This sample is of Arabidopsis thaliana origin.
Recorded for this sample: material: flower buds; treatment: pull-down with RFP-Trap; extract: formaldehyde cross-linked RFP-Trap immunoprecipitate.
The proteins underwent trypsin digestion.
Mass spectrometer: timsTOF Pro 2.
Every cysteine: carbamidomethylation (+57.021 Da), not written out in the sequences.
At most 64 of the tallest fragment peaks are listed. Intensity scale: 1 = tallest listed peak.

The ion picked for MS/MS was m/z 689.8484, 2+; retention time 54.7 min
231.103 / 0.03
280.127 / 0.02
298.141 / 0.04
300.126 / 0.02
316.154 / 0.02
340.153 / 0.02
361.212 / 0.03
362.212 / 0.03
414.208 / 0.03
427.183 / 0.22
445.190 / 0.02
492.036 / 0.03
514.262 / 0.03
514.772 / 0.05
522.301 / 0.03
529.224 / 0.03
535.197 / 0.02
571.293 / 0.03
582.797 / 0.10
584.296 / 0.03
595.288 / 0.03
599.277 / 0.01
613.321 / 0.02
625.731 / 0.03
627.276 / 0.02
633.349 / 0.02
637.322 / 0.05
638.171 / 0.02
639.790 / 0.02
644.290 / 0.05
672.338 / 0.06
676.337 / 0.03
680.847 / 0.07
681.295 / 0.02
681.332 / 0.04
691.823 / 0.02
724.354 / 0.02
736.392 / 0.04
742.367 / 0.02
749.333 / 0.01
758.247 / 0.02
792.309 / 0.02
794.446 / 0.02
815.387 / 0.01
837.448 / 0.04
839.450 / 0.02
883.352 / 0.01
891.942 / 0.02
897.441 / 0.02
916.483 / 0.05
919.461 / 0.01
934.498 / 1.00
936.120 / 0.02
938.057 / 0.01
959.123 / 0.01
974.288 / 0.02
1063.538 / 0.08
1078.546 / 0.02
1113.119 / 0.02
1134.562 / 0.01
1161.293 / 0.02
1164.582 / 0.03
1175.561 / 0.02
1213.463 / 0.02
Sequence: DVTEPTVDSFLR (high, 99%)
Chemical formula: C60H95N15O22 | Precursor mass error: +3.4 ppm | Bonds covered: 7 of 11 | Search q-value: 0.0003 | Stretches of unproven order: D1-V2, S9-R12
Annotated peaks: y8+ (934.50), b4-H2O+ (427.18), y10++ (582.80), y9+ (1063.54), p-H2O++ (680.85), y8-H2O+ (916.48), y5+ (637.32), b3-H2O+ (298.14), y6+ (736.39), p-NH3++ (681.33), y7+ (837.45), y4+ (522.30), y10+ (1164.58), b4+ (445.19), b7-H2O+ (724.35), b7+ (742.37), b3+ (316.15)